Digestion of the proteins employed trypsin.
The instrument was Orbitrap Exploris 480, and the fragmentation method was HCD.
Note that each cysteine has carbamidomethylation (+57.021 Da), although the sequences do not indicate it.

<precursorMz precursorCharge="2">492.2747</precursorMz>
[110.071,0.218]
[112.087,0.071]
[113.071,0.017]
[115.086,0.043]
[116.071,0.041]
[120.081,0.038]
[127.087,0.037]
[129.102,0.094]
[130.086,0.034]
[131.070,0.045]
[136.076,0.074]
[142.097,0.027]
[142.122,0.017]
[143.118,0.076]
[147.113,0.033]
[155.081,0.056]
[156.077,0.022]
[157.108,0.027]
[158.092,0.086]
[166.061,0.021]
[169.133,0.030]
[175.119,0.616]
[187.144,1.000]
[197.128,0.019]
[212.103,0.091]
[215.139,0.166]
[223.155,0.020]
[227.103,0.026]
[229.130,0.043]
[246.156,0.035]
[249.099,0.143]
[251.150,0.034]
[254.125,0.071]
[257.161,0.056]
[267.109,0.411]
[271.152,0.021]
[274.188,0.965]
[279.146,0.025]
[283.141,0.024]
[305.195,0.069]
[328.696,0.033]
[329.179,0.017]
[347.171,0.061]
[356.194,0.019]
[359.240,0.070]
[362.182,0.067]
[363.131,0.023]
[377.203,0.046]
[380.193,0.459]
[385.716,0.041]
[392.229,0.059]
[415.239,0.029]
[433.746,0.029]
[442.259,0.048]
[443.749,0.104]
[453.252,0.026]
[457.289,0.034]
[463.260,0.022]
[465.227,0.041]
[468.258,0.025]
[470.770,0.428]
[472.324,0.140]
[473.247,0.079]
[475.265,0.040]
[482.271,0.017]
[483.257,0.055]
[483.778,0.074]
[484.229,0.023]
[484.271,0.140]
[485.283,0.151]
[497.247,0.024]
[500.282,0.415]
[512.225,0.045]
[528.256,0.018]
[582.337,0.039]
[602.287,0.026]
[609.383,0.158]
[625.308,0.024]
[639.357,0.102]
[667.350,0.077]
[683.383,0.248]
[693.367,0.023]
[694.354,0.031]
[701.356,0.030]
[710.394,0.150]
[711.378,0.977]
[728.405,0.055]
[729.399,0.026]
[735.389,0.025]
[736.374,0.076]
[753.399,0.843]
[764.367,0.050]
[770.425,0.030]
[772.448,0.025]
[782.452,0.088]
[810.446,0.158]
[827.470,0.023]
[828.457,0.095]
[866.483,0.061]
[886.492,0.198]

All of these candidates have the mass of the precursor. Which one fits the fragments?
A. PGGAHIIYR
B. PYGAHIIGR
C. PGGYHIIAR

Option C, PGGYHIIAR. b and y ions matched: 8 for A, 3 for B and 14 for C.

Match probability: 99%
Annotation: 175.119 [y1+], 246.156 [y2+], 359.240 [y3+], 472.324 [y4+], 609.383 [y5+], 305.195 [y5++], 772.448 [y6+], 415.239 [y7++], 886.492 [y8+], 443.749 [y8++], 155.081 [b2+], 212.103 [b3+], 512.225 [b5+], 625.308 [b6+], 157.108 [y1-H2O+], 158.092 [y1-NH3+], 229.130 [y2-NH3+], 127.087 [a2+], 484.229 [a5+], 110.071 [immonium H], 112.087 [immonium R-NH3], 136.076 [immonium Y]